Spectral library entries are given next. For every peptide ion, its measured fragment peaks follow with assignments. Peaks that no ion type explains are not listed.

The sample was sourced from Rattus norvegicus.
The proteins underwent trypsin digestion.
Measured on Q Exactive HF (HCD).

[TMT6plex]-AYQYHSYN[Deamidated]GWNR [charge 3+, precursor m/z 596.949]
BEGIN PEAKS
110.072:100 <immonium H>
112.087:3 <immonium R-NH3>
136.076:30 <immonium Y>
158.091:2 <y1-NH3>
159.092:4 <immonium W>
175.120:16 <y1>
225.099:3 <int HS>
230.171:10 <cleaved tag>
272.137:4 <y2-NH3>
301.208:6 <b1>
446.733:7 <b5++>
464.270:15 <b2>
481.233:4 <b6-H2O++>
490.245:9 <b6++>
517.732:3 <y8++>
532.263:46 <y4>
575.302:3 <b3-NH3>
590.941:5 <precursor-H2O+++>
592.331:47 <b3>
629.286:7 <b8++>
630.269:5 <y5-NH3>
647.290:22 <y5>
727.397:13 <a4>
755.393:42 <b4>
810.353:21 <y6>
897.389:33 <y7>
1034.436:5 <y8>
END PEAKS
P(correct): 0.99

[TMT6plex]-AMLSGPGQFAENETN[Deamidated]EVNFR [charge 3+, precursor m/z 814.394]
BEGIN PEAKS
101.072:11 <immonium Q>
102.055:9 <immonium E>
120.081:75 <immonium F>
155.082:11 <int GP>
175.119:24 <y1>
191.118:7 <int FA-CO>
201.087:8 <int AE>
219.113:9 <int FA>
230.171:27 <cleaved tag>
244.094:13 <int EN>
283.140:41 <int PGQ>
301.208:9 <b1>
322.188:52 <y2>
340.163:13 <int GPGQ>
432.249:19 <b2>
436.232:20 <y3>
535.299:15 <y4>
545.333:39 <b3>
614.356:12 <b4-H2O>
632.367:44 <b4>
664.344:20 <y5>
671.378:18 <b5-H2O>
689.387:100 <b5>
779.367:20 <y6>
843.463:18 <b7>
880.418:43 <y7>
971.521:50 <b8>
991.456:10 <y8-H2O>
1009.461:19 <y8>
1106.475:8 <y9-NH3>
1118.593:12 <b9>
1123.503:32 <y9>
1189.629:7 <b10>
1234.529:9 <y10-H2O>
1235.529:12 <y10-NH3>
1252.544:25 <y10>
1323.584:26 <y11>
1470.652:11 <y12>
END PEAKS
P(correct): 0.99

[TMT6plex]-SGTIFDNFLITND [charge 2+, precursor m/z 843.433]
BEGIN PEAKS
120.081:100 <immonium F>
215.139:14 <int TI>
216.098:35 <int TN>
230.078:10 <y2-H2O>
230.170:20 <cleaved tag>
231.062:10 <y2-NH3>
248.089:29 <y2>
263.103:7 <int FD>
317.203:4 <b1>
331.128:4 <y3-H2O>
332.110:19 <y3-NH3>
349.135:27 <y3>
377.145:11 <int FDN>
445.197:6 <y4-NH3>
475.275:11 <b3>
557.296:5 <y5-H2O>
588.357:40 <b4>
735.428:21 <b5>
850.450:40 <b6>
947.469:4 <b7-NH3>
964.496:67 <b7>
1094.544:4 <b8-NH3>
1111.562:50 <b8>
1224.648:36 <b9>
1337.719:13 <b10>
END PEAKS
P(correct): 0.99

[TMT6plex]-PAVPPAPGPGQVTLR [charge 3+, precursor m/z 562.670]
BEGIN PEAKS
155.082:9 <int PG>
175.119:4 <y1>
195.113:3 <int PP>
230.171:4 <cleaved tag>
266.150:9 <int PPA>
370.267:2 <a2>
385.730:13 <y7++>
389.250:4 <y3>
398.261:23 <b2>
414.237:2 <y8++>
420.225:2 <int PPAPG>
462.768:18 <y9++>
469.336:10 <a3>
488.321:7 <y4>
497.329:100 <b3>
594.380:2 <b4>
595.335:3 <y12++>
616.376:4 <y5>
656.371:2 <y6-NH3>
673.399:11 <y6>
734.477:4 <a6>
762.472:14 <b6>
770.453:17 <y7>
827.475:19 <y8>
907.503:2 <y9-NH3>
924.527:30 <y9>
1092.610:3 <y11>
1093.613:3 <y11 M+1>
END PEAKS
P(correct): 0.99

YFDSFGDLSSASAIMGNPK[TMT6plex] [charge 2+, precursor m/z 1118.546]
BEGIN PEAKS
120.081:7 <immonium F>
136.076:14 <immonium Y>
203.066:2 <int DS>
230.170:9 <cleaved tag>
235.108:3 <int SF>
263.103:2 <int FD>
283.144:12 <a2>
311.139:8 <b2>
320.124:6 <int FGD>
332.124:8 <int FDS-H2O>
350.135:6 <int FDS>
376.276:9 <y1>
407.156:6 <int DSFG>
426.165:11 <b3>
473.329:100 <y2>
485.203:3 <a4>
495.185:5 <b4-H2O>
513.197:7 <b4>
587.371:11 <y3>
642.262:2 <b5-H2O>
644.394:41 <y4>
775.434:44 <y5>
814.303:3 <b7-H2O>
832.316:5 <b7>
888.519:21 <y6>
927.387:2 <b8-H2O>
945.398:3 <b8>
959.557:15 <y7>
1029.569:2 <y8-NH3>
1046.588:25 <y8>
1204.657:16 <y10>
1274.671:2 <y11-NH3>
1291.690:23 <y11>
1404.771:6 <y12>
1519.797:3 <y13>
1576.819:8 <y14>
END PEAKS
P(correct): 0.99